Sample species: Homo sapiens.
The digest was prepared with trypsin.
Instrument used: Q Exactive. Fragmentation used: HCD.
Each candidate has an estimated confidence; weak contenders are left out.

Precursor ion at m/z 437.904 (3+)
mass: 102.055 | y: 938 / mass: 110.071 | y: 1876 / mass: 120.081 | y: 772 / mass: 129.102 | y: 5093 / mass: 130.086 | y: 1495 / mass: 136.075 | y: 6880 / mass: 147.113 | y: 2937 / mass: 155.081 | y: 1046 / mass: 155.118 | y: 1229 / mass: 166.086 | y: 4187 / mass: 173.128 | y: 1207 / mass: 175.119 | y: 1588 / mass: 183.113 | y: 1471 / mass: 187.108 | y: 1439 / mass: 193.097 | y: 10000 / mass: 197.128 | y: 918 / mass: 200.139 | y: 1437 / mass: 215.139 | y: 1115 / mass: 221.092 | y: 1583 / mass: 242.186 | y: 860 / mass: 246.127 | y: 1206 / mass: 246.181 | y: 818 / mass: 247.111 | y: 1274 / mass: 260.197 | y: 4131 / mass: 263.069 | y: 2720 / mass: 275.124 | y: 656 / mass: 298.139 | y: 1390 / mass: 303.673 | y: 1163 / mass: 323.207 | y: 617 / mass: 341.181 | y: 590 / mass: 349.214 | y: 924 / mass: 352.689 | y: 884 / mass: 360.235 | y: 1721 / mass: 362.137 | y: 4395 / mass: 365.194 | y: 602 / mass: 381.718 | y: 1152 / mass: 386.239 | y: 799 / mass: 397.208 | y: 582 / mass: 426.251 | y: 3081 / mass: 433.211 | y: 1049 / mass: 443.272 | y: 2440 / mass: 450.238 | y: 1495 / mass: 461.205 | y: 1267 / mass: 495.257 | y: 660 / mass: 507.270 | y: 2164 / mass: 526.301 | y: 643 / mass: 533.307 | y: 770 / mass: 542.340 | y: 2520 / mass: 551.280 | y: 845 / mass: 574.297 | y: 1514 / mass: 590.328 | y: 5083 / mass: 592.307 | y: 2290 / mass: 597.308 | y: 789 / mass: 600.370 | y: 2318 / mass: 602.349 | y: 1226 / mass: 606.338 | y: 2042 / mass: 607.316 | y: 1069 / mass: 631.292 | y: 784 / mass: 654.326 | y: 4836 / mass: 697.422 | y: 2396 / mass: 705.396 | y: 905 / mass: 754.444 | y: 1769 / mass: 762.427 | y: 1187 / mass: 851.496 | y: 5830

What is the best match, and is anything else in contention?
VM(ox)DVPGPPKDLK
Reliability: very high

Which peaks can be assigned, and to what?
147.113  y1
260.197  y2
600.370  y5
697.422  y6
349.214  y6^2
754.444  y7
851.496  y8
426.251  y8^2
247.111  b2
362.137  b3
461.205  b4
129.102  y1-H2O
130.086  y1-NH3
242.186  y2-H2O
183.113  b2-CH4SO
298.139  b3-CH4SO
397.208  b4-CH4SO
551.280  b6-CH4SO
574.297  b11-H2O^2
433.211  a4
323.207  internal PPK
341.181  internal PKD
592.307  internal PGPPKD

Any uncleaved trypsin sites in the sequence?
The number of missed sites is 1: after K9.

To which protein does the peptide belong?
Titin (TTN, Q8WZ42), residues 16835 to 16846.

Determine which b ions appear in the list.
b2, b3 and b4.

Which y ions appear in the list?
y1, y2, y5, y6, y7 and y8.